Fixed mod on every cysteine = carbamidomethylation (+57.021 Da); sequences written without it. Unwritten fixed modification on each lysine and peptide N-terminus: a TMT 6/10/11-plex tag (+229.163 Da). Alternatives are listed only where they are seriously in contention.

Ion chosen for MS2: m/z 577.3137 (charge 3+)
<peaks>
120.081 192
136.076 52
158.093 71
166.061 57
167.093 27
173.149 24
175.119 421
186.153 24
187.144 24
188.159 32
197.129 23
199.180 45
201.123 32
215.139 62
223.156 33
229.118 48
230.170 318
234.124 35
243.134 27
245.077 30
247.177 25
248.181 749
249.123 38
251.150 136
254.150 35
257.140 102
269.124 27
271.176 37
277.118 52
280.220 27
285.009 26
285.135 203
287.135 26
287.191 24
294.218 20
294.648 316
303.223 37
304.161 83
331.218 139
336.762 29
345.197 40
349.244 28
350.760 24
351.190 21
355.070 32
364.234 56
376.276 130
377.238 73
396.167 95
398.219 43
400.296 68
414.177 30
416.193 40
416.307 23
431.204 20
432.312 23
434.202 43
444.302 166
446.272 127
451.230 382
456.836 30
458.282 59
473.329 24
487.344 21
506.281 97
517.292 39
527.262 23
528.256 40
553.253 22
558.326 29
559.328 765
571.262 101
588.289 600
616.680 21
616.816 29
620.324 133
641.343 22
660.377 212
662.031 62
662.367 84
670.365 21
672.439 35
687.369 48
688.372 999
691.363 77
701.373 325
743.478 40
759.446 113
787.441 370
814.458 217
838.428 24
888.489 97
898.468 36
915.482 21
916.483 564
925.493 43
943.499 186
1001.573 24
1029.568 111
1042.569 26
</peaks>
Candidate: TLDEVELIHFER - 99%
Error: -3.3 ppm; Cleavages seen: 11 of 11; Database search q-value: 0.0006; Source protein: FACT complex subunit SPT16 (SUPT16H, Q9Y5B9); Position in protein: 836-847; Organism: Homo sapiens; Observed mass: 1728.919 Da; Residues whose order the peaks leave open: none
Identified fragments: imm F 120.081 | y(1)-NH3+ 158.093 | y(1)+ 175.119 | int LD-CO 201.123 | int EL-CO 215.139 | int IH-CO 223.156 | int LD 229.118 | whole tag 230.170 | int EL 243.134 | int DE 245.077 | int FE-CO 249.123 | int IH 251.150 | int HF-CO 257.140 | int FE 277.118 | int HF 285.135 | y(2)-NH3+ 287.135 | y(4)++ 294.648 | a(1)+ 303.223 | y(2)+ 304.161 | b(1)+ 331.218 | y(5)++ 351.190 | int LIH 364.234 | int HFE-H2O 396.167 | int IHF 398.219 | int HFE 414.177 | a(2)+ 416.307 | y(3)-NH3+ 434.202 | b(2)+ 444.302 | y(3)+ 451.230 | int IHFE 527.262 | b(3)+ 559.328 | y(4)-NH3+ 571.262 | y(4)+ 588.289 | a(4)+ 660.377 | b(4)-H2O+ 670.365 | b(4)+ 688.372 | y(11)-H2O++ 691.363 | y(5)+ 701.373 | a(5)+ 759.446 | b(5)+ 787.441 | y(6)+ 814.458 | a(6)+ 888.489 | b(6)-H2O+ 898.468 | b(6)+ 916.483 | y(7)-H2O+ 925.493 | y(7)+ 943.499 | a(7)+ 1001.573 | b(7)+ 1029.568 | y(8)+ 1042.569

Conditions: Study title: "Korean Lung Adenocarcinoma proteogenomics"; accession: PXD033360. The sample under study is from Homo sapiens. Experimental condition: material: lung tissue; clinical group: never-smoker lung adenocarcinoma without EGFR or ALK alteration; extract: tryptic peptides, high-pH reversed-phase fraction, global proteome; fraction: 3. Enzyme used for proteolysis: trypsin. These are HCD spectra acquired on Q Exactive.